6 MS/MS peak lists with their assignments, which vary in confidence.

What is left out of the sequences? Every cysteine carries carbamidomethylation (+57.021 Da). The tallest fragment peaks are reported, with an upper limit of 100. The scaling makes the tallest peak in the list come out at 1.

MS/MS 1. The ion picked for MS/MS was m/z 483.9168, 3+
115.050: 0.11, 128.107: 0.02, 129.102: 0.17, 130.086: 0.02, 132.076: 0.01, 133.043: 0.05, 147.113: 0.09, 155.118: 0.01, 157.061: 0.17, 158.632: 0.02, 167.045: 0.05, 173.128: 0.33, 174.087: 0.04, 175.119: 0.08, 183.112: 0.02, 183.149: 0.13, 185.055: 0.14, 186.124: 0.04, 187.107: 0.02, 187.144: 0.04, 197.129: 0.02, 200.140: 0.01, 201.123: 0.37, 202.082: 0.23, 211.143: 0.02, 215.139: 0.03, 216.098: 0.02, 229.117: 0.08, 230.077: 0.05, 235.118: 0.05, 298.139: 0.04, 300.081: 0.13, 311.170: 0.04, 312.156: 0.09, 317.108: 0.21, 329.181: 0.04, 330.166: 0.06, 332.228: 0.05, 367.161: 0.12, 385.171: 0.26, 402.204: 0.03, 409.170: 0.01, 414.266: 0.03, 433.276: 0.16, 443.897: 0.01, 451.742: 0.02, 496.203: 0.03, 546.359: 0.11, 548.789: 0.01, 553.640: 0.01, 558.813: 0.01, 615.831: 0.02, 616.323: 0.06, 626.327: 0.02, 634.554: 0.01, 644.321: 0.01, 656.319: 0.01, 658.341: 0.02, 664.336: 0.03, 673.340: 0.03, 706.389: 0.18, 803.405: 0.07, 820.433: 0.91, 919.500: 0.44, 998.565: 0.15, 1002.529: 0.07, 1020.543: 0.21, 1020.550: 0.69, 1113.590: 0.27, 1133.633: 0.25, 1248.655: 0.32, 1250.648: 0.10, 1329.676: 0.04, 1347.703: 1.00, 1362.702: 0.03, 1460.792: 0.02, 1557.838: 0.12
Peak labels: 147.11 y1 +K, 332.23 y3 +GK, 433.28 y4 +T, 546.36 y5 +L, 706.39 y6 +C, 820.43 y7 +N, 919.50 y8 +V, 1020.55 y9 +T, 1133.63 y10 +L, 1248.66 y11 +D, 1362.70 y12 +N, 202.08 b2 +SN, 317.11 b3 +D, 129.10 y1-H2O, 130.09 y1-NH3, 803.41 y7-NH3, 402.20 y7-NH3++, 451.74 y8-NH3++, 1002.53 y9-H2O, 615.83 y11-H2O++, 616.32 y11-NH3++, 673.34 y12-NH3++, 185.06 b2-NH3, 300.08 b3-NH3, 174.09 a2, 173.13 internal TV-CO, 183.11 internal TV-H2O, 186.12 internal GK, 187.14 internal LT-CO, 197.13 internal LT-H2O, 201.12 internal TV, 215.14 internal LT, 229.12 internal DL, 230.08 internal ND, 312.16 internal DLT-H2O, 330.17 internal DLT, 133.04 immonium C(cam)
Peptide call: SNDLTVNCLTGKK
Probability correct: 99%
Monoisotopic mass: 1448.7293 Da
Error: -0.5 ppm
Intensity explained: 63%
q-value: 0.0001
Species: Escherichia coli
Neutral mass: 1448.729 Da

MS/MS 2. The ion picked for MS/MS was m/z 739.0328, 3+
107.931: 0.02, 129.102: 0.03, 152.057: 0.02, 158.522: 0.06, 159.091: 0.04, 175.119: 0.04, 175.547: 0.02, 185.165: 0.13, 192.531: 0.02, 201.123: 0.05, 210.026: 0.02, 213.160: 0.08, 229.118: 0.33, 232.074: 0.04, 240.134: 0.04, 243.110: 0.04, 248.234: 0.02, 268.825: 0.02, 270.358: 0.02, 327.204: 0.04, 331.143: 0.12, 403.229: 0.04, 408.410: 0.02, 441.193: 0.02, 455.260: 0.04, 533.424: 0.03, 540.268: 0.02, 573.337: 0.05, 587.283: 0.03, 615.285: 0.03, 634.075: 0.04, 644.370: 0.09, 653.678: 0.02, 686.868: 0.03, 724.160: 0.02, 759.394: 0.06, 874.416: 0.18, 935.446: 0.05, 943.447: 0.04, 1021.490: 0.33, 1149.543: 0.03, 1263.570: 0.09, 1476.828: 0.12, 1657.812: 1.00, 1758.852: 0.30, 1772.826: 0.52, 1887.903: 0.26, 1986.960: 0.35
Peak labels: 175.12 y1 +R, 1657.81 y15, 1758.85 y16 +T, 1887.90 y17 +E, 1986.96 y18 +V, 229.12 b2 +VE, 935.45 y17-H2O++, 540.27 b5-H2O, 201.12 a2, 185.17 internal VI-CO, 213.16 internal VI
Peptide call: VEVETPEENTGDVIGDLSRR
Probability correct: 90%
Monoisotopic mass: 2214.0764 Da
Error: +0.1 ppm
Intensity explained: 52%
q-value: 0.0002
Species: Escherichia coli
Neutral mass: 2214.077 Da

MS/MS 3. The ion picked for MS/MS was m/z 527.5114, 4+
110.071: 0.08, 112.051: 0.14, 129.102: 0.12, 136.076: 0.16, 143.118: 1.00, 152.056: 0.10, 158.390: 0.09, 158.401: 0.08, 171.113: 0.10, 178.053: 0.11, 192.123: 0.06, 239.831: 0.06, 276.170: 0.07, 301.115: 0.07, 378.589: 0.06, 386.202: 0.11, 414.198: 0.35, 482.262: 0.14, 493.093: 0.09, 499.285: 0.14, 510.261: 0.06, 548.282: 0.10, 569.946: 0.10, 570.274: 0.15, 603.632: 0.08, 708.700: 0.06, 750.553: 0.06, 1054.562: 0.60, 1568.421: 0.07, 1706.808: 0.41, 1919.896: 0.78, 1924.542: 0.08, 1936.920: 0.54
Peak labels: 276.17 y2 +TR, 1706.81 y14, 1936.92 y16 +ET, 171.11 b2 +GL, 1919.90 y16-NH3, 143.12 a2, 110.07 immonium H
Peptide call: GLETPLRPPVHEM(ox)DNETR
Probability correct: 60%
Other candidates: another sequence or form [40%]
Neutral mass: 2106.016 Da

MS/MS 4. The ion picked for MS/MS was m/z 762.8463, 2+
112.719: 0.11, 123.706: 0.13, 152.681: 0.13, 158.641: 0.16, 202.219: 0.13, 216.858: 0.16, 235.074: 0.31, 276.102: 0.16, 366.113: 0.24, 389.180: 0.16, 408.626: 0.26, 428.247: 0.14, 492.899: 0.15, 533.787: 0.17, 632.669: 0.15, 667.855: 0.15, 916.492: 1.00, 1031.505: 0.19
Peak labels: 916.49 y8, 1031.51 y9 +D, 235.07 b2 +M(ox)S, 366.11 b3 +M
Peptide call: M(ox)SMQDPIADMLTR
Probability correct: 80%
Other candidates: MSM(ox)QDPIADMLTR [5%]
Same sequence; the site is what is uncertain.
Species: Escherichia coli
Neutral mass: 1523.678 Da

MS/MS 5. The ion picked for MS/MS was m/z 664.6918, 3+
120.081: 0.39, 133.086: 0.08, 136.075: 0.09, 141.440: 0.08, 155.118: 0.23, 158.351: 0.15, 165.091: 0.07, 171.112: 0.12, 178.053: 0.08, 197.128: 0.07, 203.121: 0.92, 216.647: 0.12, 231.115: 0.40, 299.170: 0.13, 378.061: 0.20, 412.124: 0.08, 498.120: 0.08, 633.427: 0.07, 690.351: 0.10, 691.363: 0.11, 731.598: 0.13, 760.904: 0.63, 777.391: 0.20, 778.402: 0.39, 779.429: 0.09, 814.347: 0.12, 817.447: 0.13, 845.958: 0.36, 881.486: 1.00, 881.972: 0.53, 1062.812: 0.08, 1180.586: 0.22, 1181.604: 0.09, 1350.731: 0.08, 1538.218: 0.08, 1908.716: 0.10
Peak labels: 1180.59 y11, 760.90 y15++, 817.45 y16++ +L, 845.96 y17++ +G, 881.49 y18++ +A, 231.12 b2 +VM, 203.12 a2, 171.11 internal GL, 299.17 internal AGLG
Peptide call: VMAGLGIAVVSTSKGVMTDR
Probability correct: 90%
Monoisotopic mass: 1991.0544 Da
Error: -0.4 ppm
Intensity explained: 50%
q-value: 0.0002
Species: Escherichia coli
Neutral mass: 1991.054 Da

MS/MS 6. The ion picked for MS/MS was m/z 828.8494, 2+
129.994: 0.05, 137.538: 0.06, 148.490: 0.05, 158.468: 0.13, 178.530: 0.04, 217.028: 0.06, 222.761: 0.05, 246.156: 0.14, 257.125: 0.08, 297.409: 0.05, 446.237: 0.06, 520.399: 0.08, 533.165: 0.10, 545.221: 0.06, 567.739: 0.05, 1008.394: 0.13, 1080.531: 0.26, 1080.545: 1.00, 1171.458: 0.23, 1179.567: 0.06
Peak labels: 446.24 y4, 1008.39 y9, 1171.46 y10 +Y, 257.13 b4
Peptide call: GAAGTQYDDSNMGQNK
Probability correct: 90%
Monoisotopic mass: 1655.6846 Da
Error: -0.2 ppm
Intensity explained: 18%
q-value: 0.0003
Species: Escherichia coli
Neutral mass: 1655.684 Da

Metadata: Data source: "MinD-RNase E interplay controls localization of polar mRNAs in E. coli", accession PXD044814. Sample source (organism): Escherichia coli. Digest: trypsin. MS/MS acquired on Q Exactive Plus. Charge deconvolution was applied to those fragments whose charge was readable.